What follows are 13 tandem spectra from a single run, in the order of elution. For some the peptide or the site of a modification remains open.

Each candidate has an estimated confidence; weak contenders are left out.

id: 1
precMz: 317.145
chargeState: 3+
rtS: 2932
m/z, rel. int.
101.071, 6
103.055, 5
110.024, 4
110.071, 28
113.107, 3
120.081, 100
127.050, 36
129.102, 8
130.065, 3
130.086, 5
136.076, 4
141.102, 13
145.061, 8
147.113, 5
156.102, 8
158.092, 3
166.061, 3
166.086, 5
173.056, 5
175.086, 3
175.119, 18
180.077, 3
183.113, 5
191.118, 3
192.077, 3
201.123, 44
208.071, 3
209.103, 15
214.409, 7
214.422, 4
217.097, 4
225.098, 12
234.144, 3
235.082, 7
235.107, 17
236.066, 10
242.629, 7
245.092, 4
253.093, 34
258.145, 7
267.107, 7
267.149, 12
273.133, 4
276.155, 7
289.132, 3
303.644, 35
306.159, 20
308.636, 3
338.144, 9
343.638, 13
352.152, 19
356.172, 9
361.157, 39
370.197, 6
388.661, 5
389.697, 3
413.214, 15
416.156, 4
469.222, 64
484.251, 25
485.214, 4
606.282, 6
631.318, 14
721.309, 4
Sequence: DIDHYMR [0.99]
Matched peaks:
110.071 → imm(H)
136.076 → imm(Y)
158.092 → y1-NH3
175.119 → y1
201.123 → a2
289.132 → y2-NH3
303.644 → y4^2
306.159 → y2
352.152 → y5-H2O^2
361.157 → y5^2
416.156 → int. DHY
469.222 → y3
606.282 → y4
721.309 → y5

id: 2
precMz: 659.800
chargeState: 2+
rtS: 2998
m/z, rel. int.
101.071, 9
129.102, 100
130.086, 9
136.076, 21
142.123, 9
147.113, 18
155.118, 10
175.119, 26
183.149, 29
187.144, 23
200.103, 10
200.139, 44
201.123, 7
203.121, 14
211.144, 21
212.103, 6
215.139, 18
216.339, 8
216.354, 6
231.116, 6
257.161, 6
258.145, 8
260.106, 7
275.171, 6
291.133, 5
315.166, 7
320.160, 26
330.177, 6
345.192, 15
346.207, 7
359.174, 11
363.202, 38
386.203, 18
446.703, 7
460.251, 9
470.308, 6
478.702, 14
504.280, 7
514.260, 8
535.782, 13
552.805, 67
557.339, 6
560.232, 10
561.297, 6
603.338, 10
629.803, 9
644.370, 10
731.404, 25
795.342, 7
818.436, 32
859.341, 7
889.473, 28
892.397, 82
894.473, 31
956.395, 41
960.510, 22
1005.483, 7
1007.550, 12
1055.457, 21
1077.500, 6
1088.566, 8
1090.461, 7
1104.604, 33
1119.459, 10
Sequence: AKYPNYEM(ox)MR [0.50]; alternatively AKYPNYEMM(ox)R [0.40]
Too few site-determining ions to place the modification firmly.
Matched peaks (best match):
136.076 → imm(Y)
175.119 → y1
200.139 → b2
345.192 → b3-H2O
363.202 → b3
446.703 → y7-CH4SO^2
460.251 → b4
478.702 → y7^2
560.232 → y8^2
795.342 → y6-CH4SO
859.341 → y6
892.397 → y7-CH4SO
956.395 → y7
1055.457 → y8-CH4SO
1119.459 → y8

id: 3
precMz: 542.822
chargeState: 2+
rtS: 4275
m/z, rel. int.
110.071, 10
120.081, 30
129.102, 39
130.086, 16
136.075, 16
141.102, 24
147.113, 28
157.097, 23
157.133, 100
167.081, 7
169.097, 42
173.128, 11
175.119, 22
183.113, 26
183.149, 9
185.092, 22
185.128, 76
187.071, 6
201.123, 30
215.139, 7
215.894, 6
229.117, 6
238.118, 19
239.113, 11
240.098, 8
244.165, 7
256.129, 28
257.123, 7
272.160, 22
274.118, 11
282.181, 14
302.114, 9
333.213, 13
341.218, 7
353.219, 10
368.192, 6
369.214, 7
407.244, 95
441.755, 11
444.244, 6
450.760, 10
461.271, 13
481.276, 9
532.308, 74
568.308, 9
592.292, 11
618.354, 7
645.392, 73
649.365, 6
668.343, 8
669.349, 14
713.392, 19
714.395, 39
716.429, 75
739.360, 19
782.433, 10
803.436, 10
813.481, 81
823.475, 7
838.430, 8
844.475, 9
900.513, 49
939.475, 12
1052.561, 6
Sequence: ALSPAIAQSVK [0.99]
Matched peaks:
129.102 → y1-H2O
130.086 → y1-NH3
141.102 → int. PA-CO
147.113 → y1
157.097 → int. SP-CO
157.133 → a2
167.081 → int. SP-H2O
169.097 → int. PA
173.128 → int. LS-CO
183.113 → int. LS-H2O
185.092 → int. SP
185.128 → b2
201.123 → int. LS
238.118 → int. SPA-H2O
244.165 → a3
256.129 → int. SPA
272.160 → b3
282.181 → int. PAI
333.213 → y3
341.218 → a4
353.219 → int. PAIA
369.214 → b4
407.244 → y8^2
441.755 → y9-H2O^2
444.244 → y4-NH3
450.760 → y9^2
461.271 → y4
481.276 → int. PAIAQ
532.308 → y5
568.308 → int. PAIAQS
645.392 → y6
716.429 → y7
813.481 → y8
900.513 → y9

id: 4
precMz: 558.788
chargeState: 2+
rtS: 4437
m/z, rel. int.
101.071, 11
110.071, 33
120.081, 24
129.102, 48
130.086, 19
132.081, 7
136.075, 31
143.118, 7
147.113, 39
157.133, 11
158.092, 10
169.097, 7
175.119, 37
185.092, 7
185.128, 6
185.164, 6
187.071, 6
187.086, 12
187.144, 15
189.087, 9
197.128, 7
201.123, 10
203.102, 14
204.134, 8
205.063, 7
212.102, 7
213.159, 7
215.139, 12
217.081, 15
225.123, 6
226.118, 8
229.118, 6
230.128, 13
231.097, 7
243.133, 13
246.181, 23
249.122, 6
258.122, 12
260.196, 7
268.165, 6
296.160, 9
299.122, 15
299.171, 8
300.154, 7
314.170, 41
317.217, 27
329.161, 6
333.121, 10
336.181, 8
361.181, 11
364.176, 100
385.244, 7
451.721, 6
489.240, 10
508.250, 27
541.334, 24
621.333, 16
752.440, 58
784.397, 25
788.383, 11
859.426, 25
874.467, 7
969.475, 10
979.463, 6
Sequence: SELAHFDGLK [0.90]
Matched peaks:
110.071 → imm(H)
120.081 → imm(F)
129.102 → y1-H2O
130.086 → y1-NH3
147.113 → y1
189.087 → a2
217.081 → b2
260.196 → y2
317.217 → y3

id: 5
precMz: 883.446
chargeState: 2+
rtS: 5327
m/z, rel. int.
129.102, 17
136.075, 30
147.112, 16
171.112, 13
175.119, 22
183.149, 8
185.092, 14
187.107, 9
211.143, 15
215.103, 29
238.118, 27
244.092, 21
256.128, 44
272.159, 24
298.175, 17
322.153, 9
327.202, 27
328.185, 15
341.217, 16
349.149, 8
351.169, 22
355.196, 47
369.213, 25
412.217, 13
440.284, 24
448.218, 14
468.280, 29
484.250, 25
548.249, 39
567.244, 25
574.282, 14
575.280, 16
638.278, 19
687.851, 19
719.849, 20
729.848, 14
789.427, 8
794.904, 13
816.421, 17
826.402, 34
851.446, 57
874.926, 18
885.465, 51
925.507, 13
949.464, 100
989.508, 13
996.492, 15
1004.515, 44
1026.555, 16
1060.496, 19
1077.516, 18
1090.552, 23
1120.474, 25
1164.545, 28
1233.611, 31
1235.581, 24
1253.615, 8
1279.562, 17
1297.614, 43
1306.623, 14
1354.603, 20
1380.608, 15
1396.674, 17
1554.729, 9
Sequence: DVIGQYTAEKLPEM(ox)R [0.95]
Matched peaks:
136.075 → imm(Y)
175.119 → y1
187.107 → a2
215.103 → b2
322.153 → y2
328.185 → b3
484.250 → y4-CH4SO
548.249 → y4
687.851 → y12-CH4SO^2
719.849 → y12^2
789.427 → y6
851.446 → prec-CH4SO^2
874.926 → prec-NH3^2
925.507 → y8-CH4SO
989.508 → y8
1026.555 → y9-CH4SO
1090.552 → y9
1253.615 → y10
Another precursor seems to contribute: IPSAVGYQPTLASEM(ox)GK, charge 2, m/z 882.95; its peaks: y1 147.112, b2 211.143, b3 298.175, y3 351.169, b4 369.213, b5 468.280, y5 567.244, y6 638.278, b8 816.421, y9 949.464, y10 1077.516, y13 1396.674

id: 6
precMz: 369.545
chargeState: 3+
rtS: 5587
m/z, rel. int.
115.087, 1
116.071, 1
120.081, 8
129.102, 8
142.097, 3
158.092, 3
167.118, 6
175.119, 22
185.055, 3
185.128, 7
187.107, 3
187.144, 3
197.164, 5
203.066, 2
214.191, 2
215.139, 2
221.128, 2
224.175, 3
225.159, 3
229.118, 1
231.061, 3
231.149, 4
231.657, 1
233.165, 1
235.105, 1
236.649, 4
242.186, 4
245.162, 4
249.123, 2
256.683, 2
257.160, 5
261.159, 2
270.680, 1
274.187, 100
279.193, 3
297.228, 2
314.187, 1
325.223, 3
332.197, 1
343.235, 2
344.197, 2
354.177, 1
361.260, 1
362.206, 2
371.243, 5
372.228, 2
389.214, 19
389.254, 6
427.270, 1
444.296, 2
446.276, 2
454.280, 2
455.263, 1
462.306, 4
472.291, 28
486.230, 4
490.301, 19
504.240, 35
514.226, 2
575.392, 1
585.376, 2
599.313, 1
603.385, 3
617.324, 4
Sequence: KLFTLDDVR [0.99]
Matched peaks:
120.081 → imm(F)
158.092 → y1-NH3
175.119 → y1
187.144 → int. TL-CO
203.066 → int. DD-CO
214.191 → a2
215.139 → int. TL
221.128 → int. FT-CO
224.175 → b2-H2O
225.159 → b2-NH3
229.118 → int. LD
231.061 → int. DD
233.165 → int. LF-CO
236.649 → b4-H2O^2
242.186 → b2
249.123 → int. FT
257.160 → y2-NH3
261.159 → int. LF
274.187 → y2
344.197 → int. LFT-H2O
361.260 → a3
362.206 → int. LFT
371.243 → b3-H2O
372.228 → b3-NH3
389.214 → y3
389.254 → b3
462.306 → a4
472.291 → b4-H2O
486.230 → y4-H2O
490.301 → b4
504.240 → y4
575.392 → a5
585.376 → b5-H2O
599.313 → y5-H2O
603.385 → b5
617.324 → y5

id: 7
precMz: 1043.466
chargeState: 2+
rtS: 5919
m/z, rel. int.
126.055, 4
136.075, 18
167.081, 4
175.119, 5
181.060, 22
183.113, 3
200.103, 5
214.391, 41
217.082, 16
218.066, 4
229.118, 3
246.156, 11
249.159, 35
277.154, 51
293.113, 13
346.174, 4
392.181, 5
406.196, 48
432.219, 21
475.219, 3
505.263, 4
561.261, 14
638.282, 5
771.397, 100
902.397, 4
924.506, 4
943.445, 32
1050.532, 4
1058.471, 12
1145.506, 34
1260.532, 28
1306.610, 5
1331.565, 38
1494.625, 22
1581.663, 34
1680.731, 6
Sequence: LYEVSYADSDGDPIEGEAR [0.99]
Matched peaks:
136.075 → imm(Y)
175.119 → y1
229.118 → int. EV
246.156 → y2
249.159 → a2
277.154 → b2
293.113 → int. YE
392.181 → int. YEV
406.196 → b3
432.219 → y4
505.263 → b4
561.261 → y5
771.397 → y7
943.445 → y9
1058.471 → y10
1145.506 → y11
1260.532 → y12
1331.565 → y13
1494.625 → y14
1581.663 → y15
1680.731 → y16

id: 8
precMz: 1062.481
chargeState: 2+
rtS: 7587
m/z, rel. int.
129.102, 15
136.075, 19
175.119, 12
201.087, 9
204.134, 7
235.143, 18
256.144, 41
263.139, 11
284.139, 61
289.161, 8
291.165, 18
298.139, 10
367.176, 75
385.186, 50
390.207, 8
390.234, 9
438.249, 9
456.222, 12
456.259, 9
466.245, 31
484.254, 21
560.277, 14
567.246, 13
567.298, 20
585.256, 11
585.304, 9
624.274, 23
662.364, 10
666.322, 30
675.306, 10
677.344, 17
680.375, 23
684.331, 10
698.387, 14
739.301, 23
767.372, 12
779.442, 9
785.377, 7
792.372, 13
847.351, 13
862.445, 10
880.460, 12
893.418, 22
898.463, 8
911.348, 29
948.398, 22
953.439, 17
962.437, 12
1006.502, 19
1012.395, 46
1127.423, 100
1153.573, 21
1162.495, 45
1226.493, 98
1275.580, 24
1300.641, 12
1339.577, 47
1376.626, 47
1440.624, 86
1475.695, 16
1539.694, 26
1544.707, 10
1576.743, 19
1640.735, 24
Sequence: AEPWTVTLVDTGDDSM(ox)TGGR [0.99]
Matched peaks:
175.119 → y1
201.087 → b2
256.144 → int. PW-CO
284.139 → int. PW
289.161 → y3
298.139 → b3
367.176 → int. PWT-H2O
385.186 → int. PWT
390.207 → y4
484.254 → int. PWTV
560.277 → y6-CH4SO
585.304 → int. PWTVT
624.274 → y6
666.322 → b6-H2O
675.306 → y7-CH4SO
684.331 → b6
698.387 → int. PWTVTL
739.301 → y7
767.372 → b7-H2O
785.377 → b7
847.351 → y9-CH4SO
880.460 → b8-H2O
898.463 → b8
911.348 → y9
948.398 → y10-CH4SO
953.439 → y18-H2O^2
962.437 → y18^2
1012.395 → y10
1127.423 → y11
1162.495 → y12-CH4SO
1226.493 → y12
1275.580 → y13-CH4SO
1339.577 → y13
1376.626 → y14-CH4SO
1440.624 → y14
1475.695 → y15-CH4SO
1539.694 → y15
1576.743 → y16-CH4SO
1640.735 → y16

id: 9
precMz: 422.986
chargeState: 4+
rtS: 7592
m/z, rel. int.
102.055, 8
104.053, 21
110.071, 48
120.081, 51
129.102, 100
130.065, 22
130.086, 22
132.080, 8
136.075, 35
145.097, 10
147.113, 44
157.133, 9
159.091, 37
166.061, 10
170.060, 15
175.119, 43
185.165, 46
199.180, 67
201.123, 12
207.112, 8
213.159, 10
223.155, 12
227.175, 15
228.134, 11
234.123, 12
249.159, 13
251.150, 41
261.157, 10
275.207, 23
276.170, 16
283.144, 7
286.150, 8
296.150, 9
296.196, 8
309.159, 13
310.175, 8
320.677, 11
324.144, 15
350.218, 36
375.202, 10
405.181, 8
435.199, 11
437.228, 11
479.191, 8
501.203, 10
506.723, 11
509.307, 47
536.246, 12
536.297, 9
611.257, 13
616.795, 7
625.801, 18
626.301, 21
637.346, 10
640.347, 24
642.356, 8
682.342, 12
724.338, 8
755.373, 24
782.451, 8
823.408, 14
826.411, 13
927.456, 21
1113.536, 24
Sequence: IIVLHWTADMSFKK [0.99]
Matched peaks:
104.053 → imm(M)
110.071 → imm(H)
120.081 → imm(F)
129.102 → y1-H2O
130.086 → y1-NH3
147.113 → y1
159.091 → imm(W)
185.165 → int. IV-CO
199.180 → a2
213.159 → int. IV
223.155 → int. LH-CO
227.175 → b2
251.150 → int. LH
275.207 → y2
276.170 → int. FK
296.150 → int. HW-CO
320.677 → y5^2
324.144 → int. HW
350.218 → int. VLH
437.228 → int. LHW
509.307 → y4
536.297 → int. VLHW
616.795 → y10-H2O^2
625.801 → y10^2
626.301 → y10^2 isotope
640.347 → y5
682.342 → y11^2
755.373 → y6
826.411 → y7
927.456 → y8
1113.536 → y9

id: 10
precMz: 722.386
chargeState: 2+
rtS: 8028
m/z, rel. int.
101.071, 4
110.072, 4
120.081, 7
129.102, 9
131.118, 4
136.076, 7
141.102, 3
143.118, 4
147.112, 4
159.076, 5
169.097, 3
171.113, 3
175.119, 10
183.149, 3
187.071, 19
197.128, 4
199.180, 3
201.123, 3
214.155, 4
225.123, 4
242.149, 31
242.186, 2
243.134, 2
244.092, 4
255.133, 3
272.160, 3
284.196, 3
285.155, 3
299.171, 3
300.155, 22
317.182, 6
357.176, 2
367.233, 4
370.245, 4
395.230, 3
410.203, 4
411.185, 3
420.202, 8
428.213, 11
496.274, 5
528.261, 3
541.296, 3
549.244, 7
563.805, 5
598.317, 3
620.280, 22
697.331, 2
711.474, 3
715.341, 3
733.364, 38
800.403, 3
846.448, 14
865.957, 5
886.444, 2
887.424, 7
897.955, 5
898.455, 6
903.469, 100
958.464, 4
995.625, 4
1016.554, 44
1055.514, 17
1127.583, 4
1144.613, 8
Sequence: GELQIGILAENMR [0.99]
Matched peaks:
101.071 → imm(Q)
143.118 → int. IG-CO
159.076 → a2
171.113 → int. IG
175.119 → y1
187.071 → b2
214.155 → int. LQ-CO
225.123 → int. EL-H2O
242.149 → int. LQ
243.134 → int. EL
244.092 → int. EN
272.160 → a3
284.196 → int. IGI
299.171 → int. QIG
300.155 → b3
410.203 → b4-H2O
411.185 → b4-NH3
420.202 → y3
428.213 → b4
541.296 → b5
549.244 → y4
563.805 → y10-H2O^2
598.317 → b6
620.280 → y5
733.364 → y6
846.448 → y7
886.444 → y8-NH3
903.469 → y8
1016.554 → y9
1127.583 → y10-NH3
1144.613 → y10

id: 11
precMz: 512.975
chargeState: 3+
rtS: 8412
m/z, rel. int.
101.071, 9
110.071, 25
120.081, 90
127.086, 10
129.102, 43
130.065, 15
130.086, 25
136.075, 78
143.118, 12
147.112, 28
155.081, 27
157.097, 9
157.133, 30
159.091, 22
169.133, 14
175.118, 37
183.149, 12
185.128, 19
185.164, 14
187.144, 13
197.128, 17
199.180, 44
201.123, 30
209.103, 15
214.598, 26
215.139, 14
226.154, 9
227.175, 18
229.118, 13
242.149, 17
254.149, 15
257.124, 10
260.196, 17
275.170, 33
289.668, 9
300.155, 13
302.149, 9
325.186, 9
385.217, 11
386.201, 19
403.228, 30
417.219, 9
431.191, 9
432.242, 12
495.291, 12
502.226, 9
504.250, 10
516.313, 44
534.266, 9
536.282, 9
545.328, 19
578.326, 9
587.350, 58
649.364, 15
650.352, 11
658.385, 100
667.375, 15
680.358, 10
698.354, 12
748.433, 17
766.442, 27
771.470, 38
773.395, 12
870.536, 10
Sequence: GPVLQTAVIAAIQGAK [0.99]
Matched peaks:
101.071 → imm(Q)
127.086 → a2
129.102 → y1-H2O
130.086 → y1-NH3
147.112 → y1
155.081 → b2
157.133 → int. IA-CO
169.133 → int. PV-CO
185.128 → int. IA
197.128 → int. PV
201.123 → y2-NH3
226.154 → a3
242.149 → int. LQ
254.149 → b3
257.124 → int. QGA
275.170 → y3
385.217 → y4-H2O
386.201 → y4-NH3
403.228 → y4
495.291 → b5
516.313 → y5
578.326 → b6-H2O
587.350 → y6
649.364 → b7-H2O
650.352 → b7-NH3
658.385 → y7
667.375 → b7
748.433 → b8-H2O
766.442 → b8
771.470 → y8
870.536 → y9

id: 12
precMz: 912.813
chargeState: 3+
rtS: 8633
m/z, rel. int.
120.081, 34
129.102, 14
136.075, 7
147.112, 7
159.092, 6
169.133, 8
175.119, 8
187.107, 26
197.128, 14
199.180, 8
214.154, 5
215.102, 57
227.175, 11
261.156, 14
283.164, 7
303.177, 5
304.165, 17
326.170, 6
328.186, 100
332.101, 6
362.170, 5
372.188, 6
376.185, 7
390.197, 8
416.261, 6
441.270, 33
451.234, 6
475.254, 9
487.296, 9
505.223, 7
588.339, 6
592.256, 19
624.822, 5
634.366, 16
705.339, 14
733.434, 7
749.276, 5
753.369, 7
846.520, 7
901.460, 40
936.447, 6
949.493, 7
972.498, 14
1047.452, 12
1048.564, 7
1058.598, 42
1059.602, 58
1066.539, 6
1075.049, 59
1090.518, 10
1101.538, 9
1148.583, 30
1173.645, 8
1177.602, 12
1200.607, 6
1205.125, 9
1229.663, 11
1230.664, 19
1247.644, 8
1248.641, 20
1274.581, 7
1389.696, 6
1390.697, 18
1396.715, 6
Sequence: DVLLFPAMRPEAPVVEAPVISDENK [0.99]
Matched peaks:
120.081 → imm(F)
129.102 → y1-H2O
147.112 → y1
169.133 → int. PV-CO
187.107 → a2
197.128 → int. PV
199.180 → int. LL-CO
215.102 → b2
227.175 → int. LL
261.156 → y2
328.186 → b3
372.188 → y3-H2O
390.197 → y3
441.270 → b4
451.234 → y8^2
505.223 → y4
588.339 → b5
592.256 → y5
705.339 → y6
901.460 → y8
972.498 → y9
1066.539 → y20-NH3^2
1075.049 → y20^2
1101.538 → y10
1148.583 → y21^2
1200.607 → y11
1205.125 → y22^2

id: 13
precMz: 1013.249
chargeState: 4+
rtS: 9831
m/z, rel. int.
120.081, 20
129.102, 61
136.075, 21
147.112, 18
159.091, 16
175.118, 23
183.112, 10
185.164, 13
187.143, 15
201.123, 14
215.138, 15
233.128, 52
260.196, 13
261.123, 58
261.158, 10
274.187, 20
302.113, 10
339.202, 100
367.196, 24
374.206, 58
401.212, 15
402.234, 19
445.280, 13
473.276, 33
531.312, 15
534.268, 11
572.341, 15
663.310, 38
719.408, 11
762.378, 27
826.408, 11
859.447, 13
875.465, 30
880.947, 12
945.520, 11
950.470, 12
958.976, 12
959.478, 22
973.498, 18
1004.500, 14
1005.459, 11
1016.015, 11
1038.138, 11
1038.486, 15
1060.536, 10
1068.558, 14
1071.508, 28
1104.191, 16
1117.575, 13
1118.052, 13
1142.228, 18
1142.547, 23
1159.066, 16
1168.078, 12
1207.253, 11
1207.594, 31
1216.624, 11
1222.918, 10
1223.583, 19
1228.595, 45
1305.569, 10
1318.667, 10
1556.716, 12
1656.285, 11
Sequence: (pyro)-QVGVPYIVVFLNKEDQLDDEDKEEM(ox)LELVEMEVR [0.90]
Matched peaks:
120.081 → imm(F)
136.075 → imm(Y)
175.118 → y1
183.112 → a2
274.187 → y2
339.202 → a4
367.196 → b4
374.206 → int. PYI
473.276 → int. VPYI
534.268 → y4
572.341 → int. PYIVV
663.310 → y5
719.408 → int. PYIVVF
762.378 → y6
875.465 → y7
1004.500 → y8
1005.459 → y16^2
1038.138 → y25^3
1104.191 → y27^3
1228.595 → y30^3
1305.569 → y21^2
1556.716 → y25^2

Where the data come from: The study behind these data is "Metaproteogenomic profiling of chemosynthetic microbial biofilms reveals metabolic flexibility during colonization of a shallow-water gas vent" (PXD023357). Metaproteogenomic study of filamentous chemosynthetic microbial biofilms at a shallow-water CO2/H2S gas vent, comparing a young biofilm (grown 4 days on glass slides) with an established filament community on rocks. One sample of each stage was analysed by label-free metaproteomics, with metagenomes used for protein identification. The sample: organism: microbial mat metagenome (Epsilon- and Gammaproteobacteria); material: filamentous microbial biofilm; setting: shallow-water marine gas vent, about 3 m depth; extract: total protein, Laemmli buffer and urea, in-gel trypsin digest; method: label-free nanoLC-MS/MS, C18, Q Exactive HF, data-dependent acquisition. The digesting enzyme was trypsin.